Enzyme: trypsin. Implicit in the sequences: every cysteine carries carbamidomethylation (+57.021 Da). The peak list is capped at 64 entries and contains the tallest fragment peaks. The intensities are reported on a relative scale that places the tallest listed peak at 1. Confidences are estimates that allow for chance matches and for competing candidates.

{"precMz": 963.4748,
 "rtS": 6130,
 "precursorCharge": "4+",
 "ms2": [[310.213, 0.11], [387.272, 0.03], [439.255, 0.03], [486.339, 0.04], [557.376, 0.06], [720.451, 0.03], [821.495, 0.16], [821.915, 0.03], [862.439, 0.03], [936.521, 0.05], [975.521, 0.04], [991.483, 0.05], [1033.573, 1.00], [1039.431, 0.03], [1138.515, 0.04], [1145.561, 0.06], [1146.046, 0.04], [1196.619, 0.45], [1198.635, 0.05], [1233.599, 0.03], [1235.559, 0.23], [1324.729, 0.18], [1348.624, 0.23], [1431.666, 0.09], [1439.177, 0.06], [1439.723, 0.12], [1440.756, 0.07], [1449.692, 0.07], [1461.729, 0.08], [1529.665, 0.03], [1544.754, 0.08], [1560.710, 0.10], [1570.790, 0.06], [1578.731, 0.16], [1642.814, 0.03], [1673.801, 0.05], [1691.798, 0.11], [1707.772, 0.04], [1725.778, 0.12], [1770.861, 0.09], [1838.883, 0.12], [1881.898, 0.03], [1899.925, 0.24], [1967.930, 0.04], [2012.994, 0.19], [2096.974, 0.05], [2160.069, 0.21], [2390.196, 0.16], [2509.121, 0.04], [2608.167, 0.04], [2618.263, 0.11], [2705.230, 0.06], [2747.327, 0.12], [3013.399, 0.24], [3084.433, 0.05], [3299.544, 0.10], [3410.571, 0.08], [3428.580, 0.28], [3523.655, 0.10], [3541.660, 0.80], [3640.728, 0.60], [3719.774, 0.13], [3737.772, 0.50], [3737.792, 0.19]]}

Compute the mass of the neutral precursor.
3849.870 Da [(m/z − 1.00728) × 4].

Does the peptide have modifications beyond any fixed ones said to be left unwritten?
No modifications to list.

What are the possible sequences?
1. IPVIENTAHEEDLTEFLEEAMDKYPDTYAVLVR | 99%

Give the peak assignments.
b_3 310.213; y_3 387.272; int. PVIE 439.255; y_4 486.339; y_5 557.376; y_6 720.451; y_7 821.495; y_8 936.521; b_9 975.521; y_9 1033.573; y_10 1196.619; b_11 1233.599; y_11 1324.729; b_12 1348.624; b_25-NH3++ 1449.692; b_13 1461.729; b_14-H2O 1544.754; y_13 1570.790; b_15-H2O 1673.801; b_15 1691.798; y_15 1770.861; b_16 1838.883; y_16-H2O 1881.898; y_16 1899.925; y_17 2012.994; y_18 2160.069; y_20 2390.196; b_22-H2O 2509.121; y_22 2618.263; y_23 2747.327; y_25 3013.399; y_26 3084.433; y_28 3299.544; y_29-H2O 3410.571; y_29 3428.580; y_30-H2O 3523.655; y_30 3541.660; y_31 3640.728; y_32-H2O 3719.774; y_32 3737.792

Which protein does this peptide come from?
Methylthioribulose-1-phosphate dehydratase (MDE1, A0A8S8ZZ09), residues 191 to 223.